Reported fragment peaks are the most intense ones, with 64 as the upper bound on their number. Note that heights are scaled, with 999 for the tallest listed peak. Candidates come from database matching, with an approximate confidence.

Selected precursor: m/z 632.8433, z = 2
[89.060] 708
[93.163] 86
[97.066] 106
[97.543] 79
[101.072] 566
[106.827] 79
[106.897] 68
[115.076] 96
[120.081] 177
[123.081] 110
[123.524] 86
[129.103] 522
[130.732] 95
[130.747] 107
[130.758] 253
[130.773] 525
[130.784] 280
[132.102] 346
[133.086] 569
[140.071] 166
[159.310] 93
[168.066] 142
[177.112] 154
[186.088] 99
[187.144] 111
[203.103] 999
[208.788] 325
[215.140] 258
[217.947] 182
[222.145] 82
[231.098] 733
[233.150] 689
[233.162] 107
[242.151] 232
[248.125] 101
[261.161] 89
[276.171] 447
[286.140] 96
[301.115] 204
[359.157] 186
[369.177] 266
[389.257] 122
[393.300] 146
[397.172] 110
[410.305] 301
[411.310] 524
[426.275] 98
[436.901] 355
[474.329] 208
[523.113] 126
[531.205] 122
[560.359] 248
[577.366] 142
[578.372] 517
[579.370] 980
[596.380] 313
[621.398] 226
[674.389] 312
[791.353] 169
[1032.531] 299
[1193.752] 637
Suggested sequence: TEQGDIFKITL (prob. 99%)
Mods: none; Chemical formula: C57H93N13O19; Theoretical neutral mass: 1263.6711 Da; Precursor mass error: +0.8 ppm; Bond coverage: 7 of 10; Species: Homo sapiens; Observed mass: 1263.672 Da; Stretches of unproven order: T1-E2, G4-D5, K8-I9
Peak assignments:
Q immonium: 101.072
F immonium: 120.081
y_1: 132.102
a_2: 203.103
y_2-H2O: 215.140
b_2: 231.098
y_2: 233.150
int. GDI: 286.140
int. QGD: 301.115
b_3: 359.157
int. IFK: 389.257
y_4: 474.329
b_5: 531.205
y_5: 621.398
b_7: 791.353
b_9: 1032.531

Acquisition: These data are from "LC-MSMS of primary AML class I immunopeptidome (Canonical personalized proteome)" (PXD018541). Sample origin: Homo sapiens. Recorded for this sample: material: leukemic blasts; clinical group: acute myeloid leukemia; extract: MHC class I peptides. The peptides were not produced by a protease digestion step. Acquired on Q Exactive HF.